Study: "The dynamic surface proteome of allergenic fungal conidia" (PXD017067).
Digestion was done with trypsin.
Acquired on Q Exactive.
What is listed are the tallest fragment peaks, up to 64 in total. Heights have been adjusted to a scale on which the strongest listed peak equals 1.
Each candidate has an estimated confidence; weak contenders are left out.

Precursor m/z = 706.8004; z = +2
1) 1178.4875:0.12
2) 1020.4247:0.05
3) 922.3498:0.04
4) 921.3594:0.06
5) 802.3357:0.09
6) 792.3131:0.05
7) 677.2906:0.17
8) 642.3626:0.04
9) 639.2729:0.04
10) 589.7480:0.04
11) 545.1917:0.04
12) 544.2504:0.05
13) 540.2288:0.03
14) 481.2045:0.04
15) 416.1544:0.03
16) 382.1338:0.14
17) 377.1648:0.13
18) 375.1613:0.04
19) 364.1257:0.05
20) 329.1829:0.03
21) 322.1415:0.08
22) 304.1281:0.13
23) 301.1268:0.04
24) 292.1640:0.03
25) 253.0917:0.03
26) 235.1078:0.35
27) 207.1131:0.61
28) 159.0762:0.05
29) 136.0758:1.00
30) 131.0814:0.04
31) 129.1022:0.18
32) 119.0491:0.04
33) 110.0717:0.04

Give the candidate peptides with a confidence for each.
- YASAVEDHYKDD (prob. 0.99)

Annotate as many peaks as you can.
110.0717 is immonium H; 131.0814 is internal AS-28; 136.0758 is immonium Y; 159.0762 is internal AS; 207.1131 is a2; 235.1078 is b2; 253.0917 is internal DH; 292.1640 is internal YK; 301.1268 is internal HY; 304.1281 is b3-18; 322.1415 is b3; 329.1829 is internal ASAV; 364.1257 is internal EDH-18; 375.1613 is b4-18; 377.1648 is y3; 382.1338 is internal EDH; 416.1544 is internal DHY; 481.2045 is internal VEDH; 540.2288 is y4; 544.2504 is internal DHYK; 589.7480 is y10^2; 677.2906 is y5; 792.3131 is y6; 921.3594 is y7; 1020.4247 is y8; 1178.4875 is y10

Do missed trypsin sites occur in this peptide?
missed=1; after K10.

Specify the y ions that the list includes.
y3, y4, y5, y6, y7, y8 and y10.

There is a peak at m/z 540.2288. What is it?
Ion y4 is the peak at m/z 540.2288: the last 4 residues (YKDD), charge 1+.